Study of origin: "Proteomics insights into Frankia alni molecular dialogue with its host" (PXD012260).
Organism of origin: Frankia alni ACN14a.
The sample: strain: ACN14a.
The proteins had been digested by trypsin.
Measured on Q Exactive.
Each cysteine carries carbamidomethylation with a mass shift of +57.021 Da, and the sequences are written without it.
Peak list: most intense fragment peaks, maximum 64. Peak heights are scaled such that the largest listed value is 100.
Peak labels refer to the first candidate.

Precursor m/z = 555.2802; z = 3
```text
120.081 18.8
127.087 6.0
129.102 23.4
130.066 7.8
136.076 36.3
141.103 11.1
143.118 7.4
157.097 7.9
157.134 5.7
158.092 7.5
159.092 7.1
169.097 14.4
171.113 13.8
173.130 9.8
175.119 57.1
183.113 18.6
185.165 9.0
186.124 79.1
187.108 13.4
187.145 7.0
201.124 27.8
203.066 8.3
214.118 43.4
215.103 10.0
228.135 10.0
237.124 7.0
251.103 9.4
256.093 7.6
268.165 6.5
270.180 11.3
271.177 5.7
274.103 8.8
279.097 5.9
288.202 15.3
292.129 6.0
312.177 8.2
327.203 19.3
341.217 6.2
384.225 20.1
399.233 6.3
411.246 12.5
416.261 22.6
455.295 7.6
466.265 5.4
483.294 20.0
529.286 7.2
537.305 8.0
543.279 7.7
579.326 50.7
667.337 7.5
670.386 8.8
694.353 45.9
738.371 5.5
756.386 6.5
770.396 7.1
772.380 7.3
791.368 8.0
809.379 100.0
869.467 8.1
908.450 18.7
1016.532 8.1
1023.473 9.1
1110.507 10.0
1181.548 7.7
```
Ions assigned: [(129.102, "GV-28 internal"), (136.076, "immonium Y"), (143.118, "LG-28 internal"), (157.097, "GV internal"), (158.092, "y1-17"), (171.113, "LG internal"), (175.119, "y1"), (186.124, "a2"), (187.108, "DV-28 internal"), (203.066, "SD internal"), (214.118, "b2"), (215.103, "DV internal"), (228.135, "GVA internal"), (251.103, "DY-28 internal"), (256.093, "ASD-18 internal"), (270.180, "VLG internal"), (271.177, "y2-17"), (274.103, "ASD internal"), (279.097, "DY internal"), (288.202, "y2"), (292.129, "YQ internal"), (327.203, "b3"), (341.217, "LGVA internal"), (384.225, "b4"), (399.233, "y3-17"), (416.261, "y3"), (455.295, "a5"), (466.265, "b5-17"), (483.294, "b5"), (537.305, "b6-17"), (579.326, "y4"), (694.353, "y5"), (738.371, "b8-18"), (756.386, "b8"), (791.368, "y6-18"), (809.379, "y6"), (908.450, "y7"), (1023.473, "y8"), (1110.507, "y9"), (1181.548, "y10")]
Best hit: NVLGVASDVDDYQIR (confidence 99%)
PTMs: none
Chemical formula: C71H114N20O26
Precursor mass error: -1.5 ppm
Backbone bonds with an ion: 13 of 14
Taxon: Frankia alni
Measured neutral mass: 1662.819 Da
Order not shown by the fragments: N1-V2